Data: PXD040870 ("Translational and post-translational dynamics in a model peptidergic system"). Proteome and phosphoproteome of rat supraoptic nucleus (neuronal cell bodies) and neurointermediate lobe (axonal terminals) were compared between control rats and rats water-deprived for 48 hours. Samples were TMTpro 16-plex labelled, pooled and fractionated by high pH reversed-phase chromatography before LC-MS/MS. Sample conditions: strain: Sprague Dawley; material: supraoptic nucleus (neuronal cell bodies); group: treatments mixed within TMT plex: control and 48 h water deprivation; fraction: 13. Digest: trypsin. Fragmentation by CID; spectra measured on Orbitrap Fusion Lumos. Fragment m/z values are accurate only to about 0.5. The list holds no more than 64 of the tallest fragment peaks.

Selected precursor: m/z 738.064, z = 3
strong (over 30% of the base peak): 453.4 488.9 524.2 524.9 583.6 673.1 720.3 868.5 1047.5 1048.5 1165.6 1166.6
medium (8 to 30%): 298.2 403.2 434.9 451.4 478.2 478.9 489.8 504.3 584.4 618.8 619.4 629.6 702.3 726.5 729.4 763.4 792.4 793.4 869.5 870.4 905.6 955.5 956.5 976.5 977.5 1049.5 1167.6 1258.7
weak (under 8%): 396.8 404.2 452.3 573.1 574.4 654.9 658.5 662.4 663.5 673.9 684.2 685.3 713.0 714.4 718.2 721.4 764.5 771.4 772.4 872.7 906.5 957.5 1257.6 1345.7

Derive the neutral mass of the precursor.
It comes to 2211.170 Da, via (m/z − 1.00728) × 3.

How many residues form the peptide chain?
Length: 18 residues.

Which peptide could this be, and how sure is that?
#1 [+304.2071]-DEWGLAAPISPGPLTPMR 0.99

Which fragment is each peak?
403.2 = y3, 434.9 = y8^2, 453.4 = b5^2, 478.2 = y9^2, 488.9 = b6^2, 504.3 = y4, 524.2 = b7^2, 574.4 = y11-H2O^2, 583.6 = y11^2, 618.8 = y12^2, 629.6 = b9^2, 673.1 = b10^2, 714.4 = y6, 771.4 = y7, 792.4 = b4, 793.4 = b4 isotope, 868.5 = y8, 905.6 = b15^2, 955.5 = y9, 976.5 = b6, 977.5 = b6 isotope, 1047.5 = b7, 1048.5 = b7 isotope, 1165.6 = y11, 1257.6 = b9

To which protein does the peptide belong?
Microtubule-associated protein 2 (Map2, P15146), residues 276 to 293.

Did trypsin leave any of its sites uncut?
Missed sites: 0.

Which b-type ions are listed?
b4, b5, b6, b7, b9, b10 and b15.